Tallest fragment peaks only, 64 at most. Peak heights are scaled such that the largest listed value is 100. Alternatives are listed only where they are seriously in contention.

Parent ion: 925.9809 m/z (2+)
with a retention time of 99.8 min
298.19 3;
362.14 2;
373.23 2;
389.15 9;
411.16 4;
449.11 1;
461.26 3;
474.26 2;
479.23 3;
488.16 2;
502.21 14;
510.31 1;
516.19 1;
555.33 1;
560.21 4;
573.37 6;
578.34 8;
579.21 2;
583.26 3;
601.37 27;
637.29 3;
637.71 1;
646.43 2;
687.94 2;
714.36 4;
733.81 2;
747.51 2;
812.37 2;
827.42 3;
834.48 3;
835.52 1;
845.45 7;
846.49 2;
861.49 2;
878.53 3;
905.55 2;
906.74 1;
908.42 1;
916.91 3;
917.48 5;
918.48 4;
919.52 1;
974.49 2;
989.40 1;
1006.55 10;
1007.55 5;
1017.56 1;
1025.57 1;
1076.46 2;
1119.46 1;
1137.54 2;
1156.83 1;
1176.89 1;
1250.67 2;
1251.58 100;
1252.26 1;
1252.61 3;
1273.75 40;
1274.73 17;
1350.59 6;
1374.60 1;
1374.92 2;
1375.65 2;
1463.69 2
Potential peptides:
1. VVDYTPGITASTMLNIR: 99%
Mods: none
Formula: C81H135N21O26S
Mass error: -7.3 ppm
Explained intensity: 33%
Protein match: Amine oxidase (AB1Y20_014544, A0AB34IAU5)
Location: 418-434
Precursor neutral mass: 1849.947 Da
Order not fixed by the main ion series: V1-T5, P6-I8, T9-A10, S11-T12, M13-R17
Fragment ions: y12 (1273.75); y12 M+1 (1274.73); y9 (1006.55); b5 (578.34); b8 (845.45); y9 M+1 (1007.55); b5-H2O (560.21); b7-H2O (714.36); precursor-H2O 2+ (916.91); y7 (834.48); b8-H2O (827.42); y12 2+ (637.29); y5 (646.43); b5 M+1 (579.21); b8 M+1 (846.49); y7 M+1 (835.52); b10 (1017.56)

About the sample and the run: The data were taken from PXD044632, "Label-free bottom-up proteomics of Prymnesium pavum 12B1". Species of origin: Prymnesium parvum. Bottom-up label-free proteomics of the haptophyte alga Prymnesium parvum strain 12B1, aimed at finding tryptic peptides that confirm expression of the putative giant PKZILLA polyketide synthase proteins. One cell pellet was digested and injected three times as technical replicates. Experimental condition: strain: 12B1; material: lyophilized cell pellet; extract: tryptic peptides (urea/SDS lysate). The digesting enzyme was trypsin. The fragmentation method was CID, and the measurements were made on Orbitrap Fusion. Fragment m/z values are accurate only to about 0.5.